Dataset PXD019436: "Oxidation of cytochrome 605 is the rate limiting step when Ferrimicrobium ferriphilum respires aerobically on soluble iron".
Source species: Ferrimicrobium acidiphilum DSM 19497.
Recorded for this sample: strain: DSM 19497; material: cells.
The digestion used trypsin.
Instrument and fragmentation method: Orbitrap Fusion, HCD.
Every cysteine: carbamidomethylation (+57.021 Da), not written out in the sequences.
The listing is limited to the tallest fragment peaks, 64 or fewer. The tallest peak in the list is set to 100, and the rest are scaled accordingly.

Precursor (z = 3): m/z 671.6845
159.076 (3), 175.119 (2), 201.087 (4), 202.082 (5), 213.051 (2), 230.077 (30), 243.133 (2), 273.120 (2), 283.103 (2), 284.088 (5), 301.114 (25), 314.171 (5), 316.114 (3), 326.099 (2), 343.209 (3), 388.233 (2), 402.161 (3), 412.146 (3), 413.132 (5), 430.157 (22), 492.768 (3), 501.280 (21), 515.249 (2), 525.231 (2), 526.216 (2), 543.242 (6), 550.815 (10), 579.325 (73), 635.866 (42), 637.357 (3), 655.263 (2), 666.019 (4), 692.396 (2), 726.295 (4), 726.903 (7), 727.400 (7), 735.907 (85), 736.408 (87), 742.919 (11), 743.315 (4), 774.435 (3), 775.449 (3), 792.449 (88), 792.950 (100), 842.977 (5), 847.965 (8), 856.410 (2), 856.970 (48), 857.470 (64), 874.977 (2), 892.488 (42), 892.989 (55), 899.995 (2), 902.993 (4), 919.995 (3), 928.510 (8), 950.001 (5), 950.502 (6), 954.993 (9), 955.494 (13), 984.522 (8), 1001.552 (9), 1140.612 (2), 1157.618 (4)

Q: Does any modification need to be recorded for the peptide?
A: No, none.

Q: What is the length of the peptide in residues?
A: The peptide has 18 residues.

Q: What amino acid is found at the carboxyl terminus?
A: That is arginine (R).

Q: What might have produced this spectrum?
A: NDAELEALGVPEYLRPAR (99%)

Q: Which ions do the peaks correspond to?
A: 175.119: y1 | 201.087: internal AE | 202.082: a2 | 213.051: b2-NH3 | 230.077: b2 | 243.133: internal EL | 273.120: a3 | 283.103: b3-H2O | 284.088: b3-NH3 | 301.114: b3 | 314.171: internal AEL | 316.114: internal DAE | 343.209: y3 | 388.233: y6++ | 402.161: a4 | 412.146: b4-H2O | 413.132: b4-NH3 | 430.157: b4 | 492.768: y8-NH3++ | 501.280: y8++ | 515.249: a5 | 525.231: b5-H2O | 526.216: b5-NH3 | 543.242: b5 | 550.815: y9++ | 579.325: y10++ | 635.866: y11++ | 655.263: b6-NH3 | 726.295: b7-NH3 | 726.903: y13-H2O++ | 727.400: y13-NH3++ | 735.907: y13++ | 736.408: y13++ iso1 | 743.315: b7 | 792.449: y14++ | 792.950: y14++ iso1 | 847.965: y15-H2O++ | 856.410: b8 | 856.970: y15++ | 857.470: y15++ iso1 | 892.488: y16++ | 892.989: y16++ iso1 | 950.001: y17++ | 950.502: y17++ iso1 | 984.522: y8-NH3 | 1001.552: y8 | 1140.612: y10-NH3